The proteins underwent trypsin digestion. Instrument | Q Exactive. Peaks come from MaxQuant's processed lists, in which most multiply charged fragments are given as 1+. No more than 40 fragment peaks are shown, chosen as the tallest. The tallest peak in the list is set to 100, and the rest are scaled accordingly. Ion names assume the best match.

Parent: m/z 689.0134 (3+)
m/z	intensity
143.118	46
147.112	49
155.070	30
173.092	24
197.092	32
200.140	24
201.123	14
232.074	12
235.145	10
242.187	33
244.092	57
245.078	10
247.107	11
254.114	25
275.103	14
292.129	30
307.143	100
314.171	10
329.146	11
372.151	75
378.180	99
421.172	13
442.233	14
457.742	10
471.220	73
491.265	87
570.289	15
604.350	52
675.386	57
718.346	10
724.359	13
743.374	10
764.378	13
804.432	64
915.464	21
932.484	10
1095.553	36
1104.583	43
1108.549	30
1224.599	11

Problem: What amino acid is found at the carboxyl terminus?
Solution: The residue is lysine (K).

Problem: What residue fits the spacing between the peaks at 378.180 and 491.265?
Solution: The two peaks differ by 113.085; this matches leucine or isoleucine (L/I), residue mass 113.084.

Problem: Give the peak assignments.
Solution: 147.11 y1 +K, 307.14 y2 +C(+57.02), 378.18 y3 +A, 491.27 y4 +L, 604.35 y5 +I, 675.39 y6 +A, 804.43 y7 +E, 932.48 y8 +Q, 1095.55 y9 +Y, 1224.60 y10 +E, 244.09 b2 +DQ, 372.15 b3 +Q, 471.22 b4 +V, 570.29 b5 +V, 915.46 y8-NH3, 457.74 y8-H2O++, 724.36 b7-H2O, 173.09 internal TA, 201.12 internal VT, 232.07 internal AC(+57.02), 292.13 internal YQ, 314.17 internal EAI, 329.15 internal QEA, 421.17 internal EYQ, 442.23 internal QEAI

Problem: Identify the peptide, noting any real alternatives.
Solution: DQQVVTAVEYQEAILAC(+57.02)K
Estimated confidence: secure, 99%

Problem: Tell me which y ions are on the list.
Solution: y1, y2, y3, y4, y5, y6, y7, y8, y9 and y10.

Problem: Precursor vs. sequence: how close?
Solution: Calculated m/z: 689.0139; error: -0.7 ppm.